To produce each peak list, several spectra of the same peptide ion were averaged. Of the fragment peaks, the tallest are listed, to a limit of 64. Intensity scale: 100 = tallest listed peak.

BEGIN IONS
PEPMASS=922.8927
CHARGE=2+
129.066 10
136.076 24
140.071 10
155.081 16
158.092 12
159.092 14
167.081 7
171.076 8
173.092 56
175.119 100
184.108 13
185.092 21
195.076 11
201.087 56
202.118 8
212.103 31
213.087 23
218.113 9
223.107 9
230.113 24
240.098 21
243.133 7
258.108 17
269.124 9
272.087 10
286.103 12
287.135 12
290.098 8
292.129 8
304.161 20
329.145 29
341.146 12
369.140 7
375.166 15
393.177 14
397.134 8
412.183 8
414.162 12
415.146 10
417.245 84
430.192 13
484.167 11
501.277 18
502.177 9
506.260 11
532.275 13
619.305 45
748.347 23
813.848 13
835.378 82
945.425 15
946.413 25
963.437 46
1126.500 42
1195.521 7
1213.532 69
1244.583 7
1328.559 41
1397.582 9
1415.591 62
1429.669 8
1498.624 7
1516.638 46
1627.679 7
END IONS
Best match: AEQTSDSYQSESDLER (0.99)
PTMs: none; Calculated monoisotopic mass: 1843.7708 Da; Share of listed intensity explained: 78%; Bond coverage: 14 of 15; Stretches of unproven order: A1-E2
Peak assignments: 175.119 is y1, 304.161 is y2, 417.245 is y3, 532.275 is y4, 619.305 is y5, 748.347 is y6, 835.378 is y7, 963.437 is y8, 1126.500 is y9, 1213.532 is y10, 1328.559 is y11, 1415.591 is y12, 1516.638 is y13, 201.087 is b2, 329.145 is b3, 430.192 is b4, 158.092 is y1-NH3, 287.135 is y2-NH3, 945.425 is y8-H2O, 946.413 is y8-NH3, 1195.521 is y10-H2O, 1397.582 is y12-H2O, 1498.624 is y13-H2O, 1627.679 is y14-NH3, 813.848 is y14-H2O^2, 412.183 is b4-H2O, 173.092 is a2, 202.118 is QT-CO internal, 212.103 is QT-H2O internal, 230.113 is QT internal, 240.098 is EQ-H2O internal, 243.133 is LE internal, 258.108 is EQ internal, 272.087 is SDS-H2O internal, 290.098 is SDS internal, 292.129 is YQ internal, 136.076 is imm(Y)

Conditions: Sample source (organism): Escherichia coli. The spectra were recorded with HCD fragmentation.